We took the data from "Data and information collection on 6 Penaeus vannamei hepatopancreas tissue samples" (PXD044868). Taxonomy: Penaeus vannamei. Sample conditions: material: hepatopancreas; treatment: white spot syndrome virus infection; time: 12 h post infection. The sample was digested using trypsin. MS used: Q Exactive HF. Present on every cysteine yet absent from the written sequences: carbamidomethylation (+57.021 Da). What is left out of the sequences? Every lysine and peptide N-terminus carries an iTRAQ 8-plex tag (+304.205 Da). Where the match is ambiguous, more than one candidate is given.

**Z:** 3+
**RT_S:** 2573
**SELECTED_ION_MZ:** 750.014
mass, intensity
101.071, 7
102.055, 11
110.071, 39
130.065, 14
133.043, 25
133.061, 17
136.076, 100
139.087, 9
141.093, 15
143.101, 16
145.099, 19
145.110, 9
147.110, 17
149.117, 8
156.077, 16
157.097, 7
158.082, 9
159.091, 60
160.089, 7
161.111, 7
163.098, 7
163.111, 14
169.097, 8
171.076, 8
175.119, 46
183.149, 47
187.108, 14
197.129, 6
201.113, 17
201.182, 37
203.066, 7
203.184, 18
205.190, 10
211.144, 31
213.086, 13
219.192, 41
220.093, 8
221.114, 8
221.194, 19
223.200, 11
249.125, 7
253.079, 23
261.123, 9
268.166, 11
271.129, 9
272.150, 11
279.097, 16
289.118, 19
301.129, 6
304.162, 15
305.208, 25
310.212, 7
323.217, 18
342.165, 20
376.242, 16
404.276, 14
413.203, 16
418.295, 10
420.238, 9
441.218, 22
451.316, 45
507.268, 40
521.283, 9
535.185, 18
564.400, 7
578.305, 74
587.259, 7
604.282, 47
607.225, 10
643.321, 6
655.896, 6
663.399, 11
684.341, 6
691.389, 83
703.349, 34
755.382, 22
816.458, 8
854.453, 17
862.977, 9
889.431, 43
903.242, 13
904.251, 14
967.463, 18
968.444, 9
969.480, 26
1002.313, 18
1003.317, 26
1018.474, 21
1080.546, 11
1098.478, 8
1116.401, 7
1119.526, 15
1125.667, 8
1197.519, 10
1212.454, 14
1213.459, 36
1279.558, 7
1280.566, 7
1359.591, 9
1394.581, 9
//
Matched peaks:
* 175.12 = y1+
* 304.16 = y2+
* 441.22 = y3+
* 221.11 = y3++
* 604.28 = y4+
* 703.35 = y5+
* 889.43 = y6+
* 1018.47 = y7+
* 1119.53 = y8+
* 1279.56 = y9+
* 1394.58 = y10+
* 507.27 = b2+
* 578.31 = b3+
* 691.39 = b4+
* 854.45 = b5+
* 969.48 = b6+
* 1359.59 = b9+
* 587.26 = y4-NH3+
* 663.40 = a4+
* 102.06 = imm E
* 110.07 = imm H
* 133.04 = imm C(cam)
* 136.08 = imm Y
* 159.09 = imm W
* 1280.57 = y9+ 13C
Likeliest peptide: SDALYDCTEWVYHER
Estimated confidence: 0.99
Modifications: only the fixed ones
Monoisotopic mass: 2247.0209 Da
Explained intensity: 42%
Bonds covered: 13 of 14
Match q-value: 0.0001
Protein: Hemolymph clottable protein (C7M84_016268, A0A423SNE1)
Protein positions: 1573-1587
Species: Penaeus vannamei
Measured neutral mass: 2247.020 Da